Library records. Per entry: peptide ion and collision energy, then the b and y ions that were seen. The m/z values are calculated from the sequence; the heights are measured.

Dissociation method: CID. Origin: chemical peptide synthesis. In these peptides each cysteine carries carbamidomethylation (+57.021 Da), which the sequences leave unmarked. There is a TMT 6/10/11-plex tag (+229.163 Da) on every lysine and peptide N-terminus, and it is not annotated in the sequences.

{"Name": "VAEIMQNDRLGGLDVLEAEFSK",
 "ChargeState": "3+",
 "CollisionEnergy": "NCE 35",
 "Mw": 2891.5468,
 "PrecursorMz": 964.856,
 "peaks": [[329.239, 80, "b1"], [376.276, 220, "y1"], [400.276, 60, "b2"], [405.732, 20, "y5(2+)"], [463.308, 120, "y2"], [470.253, 10, "y6(2+)"], [526.795, 10, "y7(2+)"], [529.318, 200, "b3"], [576.329, 20, "y8(2+)"], [610.376, 180, "y3"], [633.843, 30, "y9(2+)"], [642.402, 170, "b4"], [643.840, 150, "b9(2+)"], [690.385, 10, "y10(2+)"], [700.382, 50, "b10(2+)"], [728.893, 10, "b11(2+)"], [739.419, 150, "y4"], [747.406, 20, "y12(2+)"], [757.403, 160, "b12(2+)"], [773.443, 150, "b5"], [803.948, 50, "y13(2+)"], [810.456, 260, "y5"], [813.945, 80, "b13(2+)"], [871.459, 999, "b14(2+)"], [881.999, 519, "y14(2+)"], [901.501, 210, "b6"], [939.498, 180, "y6"], [977.535, 80, "b16(2+)"], [996.534, 80, "y16(2+)"], [1015.544, 50, "b7"], [1042.056, 370, "b17(2+)"], [1052.583, 100, "y7"], [1060.563, 50, "y17(2+)"], [1077.575, 60, "b18(2+)"], [1126.083, 150, "y18(2+)"], [1130.571, 260, "b8"], [1142.096, 310, "b19(2+)"], [1151.651, 360, "y8"], [1182.625, 200, "y19(2+)"], [1215.630, 120, "b20(2+)"], [1247.146, 70, "y20(2+)"], [1259.146, 110, "b21(2+)"], [1266.678, 30, "y9"], [1282.665, 340, "y21(2+)"], [1286.672, 20, "b9"], [1379.762, 30, "y10"], [1399.756, 40, "b10"], [1436.783, 20, "y11"], [1456.778, 30, "b11"], [1493.805, 50, "y12"], [1513.799, 10, "b12"], [1606.889, 30, "y13"], [1626.884, 20, "b13"], [1741.910, 20, "b14"], [1762.990, 10, "y14"], [1840.979, 10, "b15"], [1954.063, 10, "b16"]]}

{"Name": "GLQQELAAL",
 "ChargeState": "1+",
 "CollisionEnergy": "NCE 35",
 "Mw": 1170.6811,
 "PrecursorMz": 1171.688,
 "peaks": [[400.276, 30, "b2"], [528.334, 100, "b3"], [656.393, 140, "b4"], [785.435, 539, "b5"], [898.520, 659, "b6"], [969.557, 999, "b7"], [1040.594, 949, "b8"]]}

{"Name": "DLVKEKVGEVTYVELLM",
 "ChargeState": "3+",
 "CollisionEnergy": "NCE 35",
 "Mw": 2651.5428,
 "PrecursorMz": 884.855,
 "peaks": [[345.197, 29, "b1"], [700.958, 57, "b6(2+)"], [750.492, 314, "b7(2+)"], [779.003, 29, "b8(2+)"], [843.524, 114, "b9(2+)"], [893.058, 228, "b10(2+)"], [943.582, 114, "b11(2+)"], [1025.114, 257, "b12(2+)"], [1074.648, 514, "b13(2+)"], [1139.169, 999, "b14(2+)"], [1154.684, 86, "y16(2+)"], [1195.711, 685, "b15(2+)"], [1252.649, 86, "y11"]]}

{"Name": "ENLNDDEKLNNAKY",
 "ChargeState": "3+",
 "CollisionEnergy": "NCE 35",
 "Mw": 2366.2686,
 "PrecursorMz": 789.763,
 "peaks": [[359.213, 60, "b1"], [473.256, 60, "b2"], [539.339, 80, "y2"], [586.340, 50, "b3"], [610.376, 80, "y3"], [654.906, 170, "y7(2+)"], [700.383, 80, "b4"], [708.872, 130, "b8(2+)"], [719.427, 999, "y8(2+)"], [724.419, 120, "y4"], [765.414, 80, "b9(2+)"], [776.940, 260, "y9(2+)"], [815.410, 350, "b5"], [822.436, 150, "b10(2+)"], [834.454, 50, "y10(2+)"], [838.462, 120, "y5"], [879.457, 160, "b11(2+)"], [891.475, 90, "y11(2+)"], [914.976, 110, "b12(2+)"], [930.437, 529, "b6"], [948.017, 70, "y12(2+)"], [951.546, 100, "y6"], [1005.039, 180, "y13(2+)"], [1059.479, 100, "b7"]]}

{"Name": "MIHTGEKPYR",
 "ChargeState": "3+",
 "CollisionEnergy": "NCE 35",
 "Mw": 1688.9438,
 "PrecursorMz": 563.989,
 "peaks": [[175.119, 80, "y1"], [306.180, 50, "b3(2+)"], [338.182, 30, "y2"], [356.704, 60, "b4(2+)"], [361.211, 200, "b1"], [385.215, 20, "b5(2+)"], [396.750, 999, "y4(2+)"], [435.235, 240, "y3"], [449.736, 50, "b6(2+)"], [461.271, 20, "y5(2+)"], [474.295, 260, "b2"], [489.782, 130, "y6(2+)"], [540.306, 300, "y7(2+)"], [608.835, 260, "y8(2+)"], [611.354, 180, "b3"], [628.365, 699, "b7(2+)"], [665.377, 390, "y9(2+)"], [676.892, 70, "b8(2+)"], [712.401, 30, "b4"], [758.423, 649, "b9(2+)"], [769.423, 230, "b5"], [792.493, 60, "y4"], [898.465, 250, "b6"], [921.536, 10, "y5"], [978.557, 50, "y6"], [1079.605, 40, "y7"]]}

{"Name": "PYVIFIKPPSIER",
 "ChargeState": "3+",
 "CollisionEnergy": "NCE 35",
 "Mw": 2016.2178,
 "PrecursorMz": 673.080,
 "peaks": [[301.169, 20, "y5(2+)"], [304.162, 20, "y2"], [327.223, 10, "b1"], [349.695, 30, "y6(2+)"], [417.246, 30, "y3"], [490.286, 200, "b2"], [504.278, 40, "y4"], [528.324, 210, "y7(2+)"], [584.866, 100, "y8(2+)"], [589.355, 370, "b3"], [601.330, 150, "y5"], [658.400, 200, "y9(2+)"], [660.428, 809, "b7(2+)"], [698.383, 999, "y6"], [702.439, 290, "b4"], [708.955, 40, "b8(2+)"], [714.942, 150, "y10(2+)"], [757.481, 20, "b9(2+)"], [764.477, 200, "y11(2+)"], [800.997, 80, "b10(2+)"], [846.008, 100, "y12(2+)"], [849.507, 250, "b5"], [857.539, 130, "b11(2+)"], [922.060, 929, "b12(2+)"], [962.591, 150, "b6"], [1055.641, 150, "y7"], [1168.725, 70, "y8"], [1315.794, 90, "y9"], [1319.849, 60, "b7"], [1428.878, 30, "y10"]]}

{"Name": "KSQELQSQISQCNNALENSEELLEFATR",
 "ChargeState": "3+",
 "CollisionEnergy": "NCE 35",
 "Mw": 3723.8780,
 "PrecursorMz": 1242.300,
 "peaks": [[347.204, 10, "y3"], [425.245, 10, "y7(2+)"], [466.284, 30, "b4(2+)"], [489.766, 40, "y8(2+)"], [494.272, 270, "y4"], [522.826, 60, "b5(2+)"], [554.288, 20, "y9(2+)"], [587.428, 260, "b1"], [623.315, 270, "y5"], [630.372, 70, "b7(2+)"], [674.460, 10, "b2"], [694.401, 430, "b8(2+)"], [719.346, 20, "y12(2+)"], [736.399, 310, "y6"], [750.943, 390, "b9(2+)"], [775.888, 30, "y13(2+)"], [794.459, 160, "b10(2+)"], [802.519, 70, "b3"], [849.483, 280, "y7"], [858.488, 180, "b11(2+)"], [868.429, 20, "y15(2+)"], [925.450, 20, "y16(2+)"], [931.561, 190, "b4"], [938.504, 120, "b12(2+)"], [978.525, 130, "y8"], [995.525, 340, "b13(2+)"], [1005.465, 20, "y17(2+)"], [1044.645, 330, "b5"], [1052.547, 320, "b14(2+)"], [1069.495, 60, "y18(2+)"], [1088.065, 949, "b15(2+)"], [1107.568, 150, "y9"], [1113.011, 70, "y19(2+)"], [1144.607, 999, "b16(2+)"], [1169.553, 100, "y20(2+)"], [1172.704, 360, "b6"], [1194.600, 330, "y10"], [1209.128, 679, "b17(2+)"], [1259.736, 110, "b7"], [1266.150, 310, "b18(2+)"], [1308.643, 509, "y11"], [1309.666, 360, "b19(2+)"], [1341.127, 40, "y23(2+)"], [1374.187, 200, "b20(2+)"], [1387.795, 170, "b8"], [1437.686, 480, "y12"], [1438.708, 709, "b21(2+)"], [1462.191, 30, "y25(2+)"], [1495.250, 430, "b22(2+)"], [1500.879, 420, "b9"], [1550.770, 450, "y13"], [1551.792, 949, "b23(2+)"], [1569.736, 60, "y27(2+)"], [1587.911, 130, "b10"], [1616.314, 599, "b24(2+)"], [1621.807, 300, "y14"], [1689.848, 230, "b25(2+)"], [1715.969, 130, "b11"], [1725.367, 230, "b26(2+)"], [1735.850, 120, "y15"], [1775.890, 120, "b27(2+)"], [1849.893, 60, "y16"], [1876.000, 20, "b12"]]}

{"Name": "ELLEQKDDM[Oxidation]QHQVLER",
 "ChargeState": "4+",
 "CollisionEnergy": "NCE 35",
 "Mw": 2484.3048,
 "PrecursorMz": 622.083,
 "peaks": [[359.213, 42, "b1"], [391.219, 166, "y6(2+)"], [417.246, 125, "y3"], [472.297, 83, "b2"], [516.314, 333, "y4"], [528.766, 208, "y8(2+)"], [585.381, 250, "b3"], [586.280, 416, "y9(2+)"], [591.303, 125, "y12(3+)"], [600.374, 458, "b6(2+)"], [614.654, 125, "b11(3+)"], [644.373, 375, "y5"], [657.887, 999, "b7(2+)"], [690.363, 166, "b13(3+)"], [709.707, 42, "y15(3+)"], [714.424, 208, "b4"], [715.401, 874, "b8(2+)"], [728.057, 166, "b14(3+)"], [771.072, 541, "b15(3+)"], [781.432, 125, "y6"], [788.918, 166, "b9(2+)"], [852.948, 250, "b10(2+)"]]}

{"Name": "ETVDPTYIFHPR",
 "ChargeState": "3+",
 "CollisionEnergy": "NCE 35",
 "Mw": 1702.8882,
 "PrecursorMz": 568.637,
 "peaks": [[175.119, 20, "y1"], [205.119, 20, "y3(2+)"], [272.172, 160, "y2"], [278.653, 50, "y4(2+)"], [335.195, 60, "y5(2+)"], [409.231, 240, "y3"], [416.727, 190, "y6(2+)"], [460.260, 30, "b2"], [467.251, 20, "y7(2+)"], [515.777, 999, "y8(2+)"], [556.299, 599, "y4"], [669.383, 400, "y5"], [673.349, 40, "y11(2+)"], [674.356, 969, "b4"], [716.869, 220, "b10(2+)"], [765.396, 10, "b11(2+)"], [771.409, 10, "b5"], [832.446, 250, "y6"], [872.456, 200, "b6"], [933.494, 40, "y7"], [1030.547, 20, "y8"], [1035.520, 140, "b7"], [1148.604, 30, "b8"], [1295.672, 30, "b9"]]}

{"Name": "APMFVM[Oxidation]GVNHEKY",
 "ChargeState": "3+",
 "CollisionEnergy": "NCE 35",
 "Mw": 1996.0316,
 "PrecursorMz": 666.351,
 "peaks": [[301.207, 250, "b1"], [398.260, 10, "b2"], [403.224, 390, "y4(2+)"], [460.245, 330, "y5(2+)"], [509.780, 110, "y6(2+)"], [529.301, 300, "b3"], [538.290, 280, "y7(2+)"], [539.339, 999, "y2"], [611.808, 410, "y8(2+)"], [668.382, 150, "y3"], [676.369, 589, "b4"], [729.857, 440, "b11(2+)"], [734.876, 40, "y10(2+)"], [775.437, 689, "b5"], [800.397, 20, "y11(2+)"], [805.441, 579, "y4"], [848.923, 639, "y12(2+)"], [908.486, 50, "b12(2+)"], [919.484, 809, "y5"], [922.473, 250, "b6"], [979.494, 150, "b7"], [1018.552, 30, "y6"], [1075.573, 150, "y7"], [1078.563, 180, "b8"], [1192.606, 110, "b9"], [1222.609, 30, "y8"]]}